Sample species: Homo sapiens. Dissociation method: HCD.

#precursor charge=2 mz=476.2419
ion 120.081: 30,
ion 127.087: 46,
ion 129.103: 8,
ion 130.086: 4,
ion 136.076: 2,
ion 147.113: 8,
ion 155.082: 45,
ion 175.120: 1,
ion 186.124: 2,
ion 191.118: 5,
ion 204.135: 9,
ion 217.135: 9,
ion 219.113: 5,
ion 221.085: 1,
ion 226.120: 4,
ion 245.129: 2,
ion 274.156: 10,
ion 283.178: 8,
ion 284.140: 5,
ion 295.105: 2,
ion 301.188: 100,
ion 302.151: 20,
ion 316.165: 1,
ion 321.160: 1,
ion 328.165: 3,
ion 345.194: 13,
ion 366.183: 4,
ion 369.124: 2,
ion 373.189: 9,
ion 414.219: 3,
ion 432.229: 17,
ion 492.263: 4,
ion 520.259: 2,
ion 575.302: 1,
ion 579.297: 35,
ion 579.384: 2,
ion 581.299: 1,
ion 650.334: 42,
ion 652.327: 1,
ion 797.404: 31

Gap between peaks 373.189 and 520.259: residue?
Gap 147.070: phenylalanine (F), residue mass 147.068.

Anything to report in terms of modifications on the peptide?
Negative.

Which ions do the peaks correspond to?
147.113 y1 +K | 204.135 y2 +G | 301.188 y3 +P | 432.229 y4 +M | 579.297 y5 +F | 650.334 y6 +A | 797.404 y7 +F | 155.082 b2 +GP | 302.151 b3 +F | 373.189 b4 +A | 520.259 b5 +F | 129.103 y1-H2O | 130.086 y1-NH3 | 186.124 y2-H2O | 283.178 y3-H2O | 414.219 y4-H2O | 284.140 b3-H2O | 127.087 a2 | 274.156 a3 | 345.194 a4 | 492.263 a5 | 191.118 int FA-CO | 217.135 int PF-CO | 219.113 int FA | 245.129 int PF | 316.165 int PFA | 366.183 int FAF | 120.081 imm. F

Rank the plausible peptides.
* GPFAFMPGK - 99%

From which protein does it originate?
Unconventional prefoldin RPB5 interactor 1 (URI1, O94763), residues 81 to 89.

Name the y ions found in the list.
y1, y2, y3, y4, y5, y6 and y7.

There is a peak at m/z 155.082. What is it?
m/z 155.082 = b2; the first 2 residues (GP), charge 1+.

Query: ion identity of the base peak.
Identity of m/z 301.188: y3 - the last 3 residues (PGK), charge 1+.